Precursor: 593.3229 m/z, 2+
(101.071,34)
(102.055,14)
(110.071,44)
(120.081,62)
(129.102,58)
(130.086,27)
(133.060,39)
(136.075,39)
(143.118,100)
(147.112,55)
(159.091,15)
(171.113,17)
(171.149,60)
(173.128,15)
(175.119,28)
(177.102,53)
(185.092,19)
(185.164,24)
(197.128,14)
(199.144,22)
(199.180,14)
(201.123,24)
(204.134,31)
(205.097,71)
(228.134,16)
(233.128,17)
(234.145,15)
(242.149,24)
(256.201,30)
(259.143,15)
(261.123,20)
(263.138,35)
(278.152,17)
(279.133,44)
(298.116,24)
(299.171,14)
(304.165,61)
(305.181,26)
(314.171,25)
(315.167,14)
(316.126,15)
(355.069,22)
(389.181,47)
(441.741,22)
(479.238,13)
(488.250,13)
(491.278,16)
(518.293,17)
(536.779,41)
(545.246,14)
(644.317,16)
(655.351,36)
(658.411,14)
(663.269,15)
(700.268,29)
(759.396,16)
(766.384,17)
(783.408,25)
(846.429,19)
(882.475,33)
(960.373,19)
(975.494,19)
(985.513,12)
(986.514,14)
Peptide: GFVVQHNVTGK - 99%
Mods: none; Monoisotopic mass: 1184.6302 Da; Share of listed intensity explained: 40%; Specificity: one end was not made by the enzyme
Explained peaks:
immonium Q	101.071
immonium H	110.071
immonium F	120.081
y1-H2O	129.102
y1-NH3	130.086
y1	147.112
a2	177.102
y2	204.134
b2	205.097
b3	304.165
y3	305.181
NVT internal	315.167
y8++	441.741
VQHN internal	479.238
y9++	491.278
y5	518.293
y6	655.351
y7-NH3	766.384
y7	783.408
y8	882.475

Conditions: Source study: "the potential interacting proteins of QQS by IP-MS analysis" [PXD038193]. organism=Arabidopsis thaliana. Recorded for this sample: material: anthers; time: flower stage 12-15; genotype: wild type; extract: anti-FLAG immunoprecipitation. Enzyme: trypsin. Run on LTQ, fragmented with HCD.